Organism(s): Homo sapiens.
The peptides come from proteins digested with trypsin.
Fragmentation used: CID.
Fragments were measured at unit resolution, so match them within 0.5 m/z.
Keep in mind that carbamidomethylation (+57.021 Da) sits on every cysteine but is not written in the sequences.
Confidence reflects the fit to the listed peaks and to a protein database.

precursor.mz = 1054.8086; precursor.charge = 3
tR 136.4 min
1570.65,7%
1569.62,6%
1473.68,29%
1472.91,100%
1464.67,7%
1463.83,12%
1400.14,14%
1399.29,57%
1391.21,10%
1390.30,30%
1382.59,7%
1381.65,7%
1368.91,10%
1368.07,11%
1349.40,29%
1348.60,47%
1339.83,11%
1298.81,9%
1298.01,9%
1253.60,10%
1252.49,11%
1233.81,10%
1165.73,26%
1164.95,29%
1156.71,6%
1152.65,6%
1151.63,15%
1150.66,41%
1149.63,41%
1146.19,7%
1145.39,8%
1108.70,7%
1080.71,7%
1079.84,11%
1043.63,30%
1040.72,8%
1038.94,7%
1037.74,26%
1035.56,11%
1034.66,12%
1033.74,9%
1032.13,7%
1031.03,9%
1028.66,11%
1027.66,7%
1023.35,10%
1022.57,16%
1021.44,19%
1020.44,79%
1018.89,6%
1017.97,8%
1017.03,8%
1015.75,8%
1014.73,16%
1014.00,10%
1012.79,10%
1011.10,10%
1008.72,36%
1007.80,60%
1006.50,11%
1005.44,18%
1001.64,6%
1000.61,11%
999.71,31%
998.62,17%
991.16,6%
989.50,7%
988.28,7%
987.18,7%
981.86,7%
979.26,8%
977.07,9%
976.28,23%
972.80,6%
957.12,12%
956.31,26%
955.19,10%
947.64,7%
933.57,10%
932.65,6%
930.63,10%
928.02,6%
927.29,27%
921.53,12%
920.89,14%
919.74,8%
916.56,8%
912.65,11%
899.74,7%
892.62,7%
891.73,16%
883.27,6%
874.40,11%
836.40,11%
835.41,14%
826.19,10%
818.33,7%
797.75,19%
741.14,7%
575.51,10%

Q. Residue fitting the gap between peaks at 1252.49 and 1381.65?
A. The gap is 129.16, which matches glutamate (E), residue mass 129.04.

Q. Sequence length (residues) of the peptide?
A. Peptide length = 27 residues.

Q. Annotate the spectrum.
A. b9++ 575.51, b13++ 797.75, y7-NH3 818.33, b14++ 826.19, y7 835.41, b7 874.40, b15++ 891.73, b16++ 956.31, b17++ 999.71, y9 1005.44, y9 isotope 1006.50, y18++ 1007.80, b18++ 1079.84, b9 1149.63, b20++ 1164.95, y11 1252.49, y11 isotope 1253.60, b22++ 1298.01, b23++ 1348.60, y12 1381.65, y12 isotope 1382.59, y14 1569.62, y14 isotope 1570.65

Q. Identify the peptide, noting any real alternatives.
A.
* FRCPEALFQPSFLGMESCGIHETTFNS (secure, 99%)

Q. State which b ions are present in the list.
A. b7, b9, b13, b14, b15, b16, b17, b18, b20, b22 and b23.